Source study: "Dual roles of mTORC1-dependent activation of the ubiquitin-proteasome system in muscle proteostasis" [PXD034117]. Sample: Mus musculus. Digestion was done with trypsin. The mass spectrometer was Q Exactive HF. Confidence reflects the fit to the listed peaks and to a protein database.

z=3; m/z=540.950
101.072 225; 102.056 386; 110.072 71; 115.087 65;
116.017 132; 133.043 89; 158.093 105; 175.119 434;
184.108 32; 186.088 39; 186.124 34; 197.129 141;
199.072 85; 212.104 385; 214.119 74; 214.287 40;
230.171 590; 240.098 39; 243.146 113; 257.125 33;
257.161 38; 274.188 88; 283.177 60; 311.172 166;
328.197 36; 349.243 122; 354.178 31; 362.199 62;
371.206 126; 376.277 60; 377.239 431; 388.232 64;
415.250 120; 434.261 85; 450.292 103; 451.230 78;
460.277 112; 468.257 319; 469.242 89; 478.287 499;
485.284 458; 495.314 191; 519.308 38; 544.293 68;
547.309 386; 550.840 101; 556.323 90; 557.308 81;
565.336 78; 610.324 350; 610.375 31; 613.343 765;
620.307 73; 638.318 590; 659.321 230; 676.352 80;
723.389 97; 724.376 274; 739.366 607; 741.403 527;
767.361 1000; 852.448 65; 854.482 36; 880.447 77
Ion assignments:
175.119	y_1 +R
274.188	y_2 +V
388.232	y_3 +N
485.284	y_4 +P
243.146	y_4++
556.323	y_5 +A
613.343	y_6 +G
741.403	y_7 +Q
371.206	y_7++
854.482	y_8 +I
377.239	b_1 +(tmt)-F
478.287	b_2 +T
638.318	b_3 +C(cam)
767.361	b_4 +E
880.447	b_5 +I
158.093	y_1-NH3
257.161	y_2-NH3
468.257	y_4-NH3
724.376	y_7-NH3
460.277	b_2-H2O
620.307	b_3-H2O
349.243	a_1
450.292	a_2
610.324	a_3
739.366	a_4
852.448	a_5
184.108	int(PN-CO)
186.088	int(QG)
186.124	int(NV-CO)
212.104	int(PN)
214.119	int(NV)
257.125	int(QGA)
311.172	int(PNV)
354.178	int(QGAP)
101.072	Q immonium
102.056	E immonium
133.043	C(cam) immonium
230.171	intact tag
Hits:
- (tmt)-FTC(cam)EIQGAPNVR [high]
PTMs: a TMT 6/10/11-plex tag on the N-terminus and carbamidomethylation on C3
Elemental formula: C67[13C]4H114N19[15N]O21S
Calculated mass: 1619.8293 Da
Intensity explained: 79%
Precursor neutral mass: 1619.828 Da
Residues the ladder does not order: none